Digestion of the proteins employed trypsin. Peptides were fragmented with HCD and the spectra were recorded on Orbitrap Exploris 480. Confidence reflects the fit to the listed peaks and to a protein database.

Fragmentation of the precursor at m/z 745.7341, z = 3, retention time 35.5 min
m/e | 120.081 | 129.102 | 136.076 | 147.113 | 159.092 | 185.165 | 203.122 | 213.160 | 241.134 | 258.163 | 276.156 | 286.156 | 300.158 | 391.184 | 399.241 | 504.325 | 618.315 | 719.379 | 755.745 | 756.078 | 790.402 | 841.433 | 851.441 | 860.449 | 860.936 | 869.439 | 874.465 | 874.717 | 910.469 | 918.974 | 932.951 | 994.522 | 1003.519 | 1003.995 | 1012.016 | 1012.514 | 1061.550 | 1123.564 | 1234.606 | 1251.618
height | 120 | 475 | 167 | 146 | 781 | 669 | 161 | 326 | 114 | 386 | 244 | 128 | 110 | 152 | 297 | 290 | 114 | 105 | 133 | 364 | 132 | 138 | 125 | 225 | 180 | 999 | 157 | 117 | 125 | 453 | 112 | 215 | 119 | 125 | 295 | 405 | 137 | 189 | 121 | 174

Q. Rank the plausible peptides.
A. VIWVGTTNLQETFKNIDEK
Probability correct: 99%

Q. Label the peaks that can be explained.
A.
m/z 120.081: imm F
m/z 129.102: y1-H2O
m/z 147.113: y1
m/z 159.092: imm W
m/z 185.165: a2
m/z 213.160: b2
m/z 258.163: internal WV-CO
m/z 276.156: y2
m/z 286.156: internal WV
m/z 391.184: y3
m/z 399.241: b3
m/z 618.315: y5
m/z 790.402: y13++
m/z 860.936: y15-NH3++
m/z 869.439: y15++
m/z 910.469: y16-NH3++
m/z 918.974: y16++
m/z 994.522: y8
m/z 1012.016: y17++
m/z 1012.514: y17++ iso1
m/z 1123.564: y9
m/z 1234.606: y10-NH3
m/z 1251.618: y10

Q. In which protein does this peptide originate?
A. RNA 2',3'-cyclic phosphodiesterase (LigT, Q6LZL3, Methanococcus maripaludis), residues 83 to 101.

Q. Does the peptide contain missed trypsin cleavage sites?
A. The number of missed sites is 1: after K14.

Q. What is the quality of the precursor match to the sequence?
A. The m/z calculates to 745.7267, so the error is +9.9 ppm.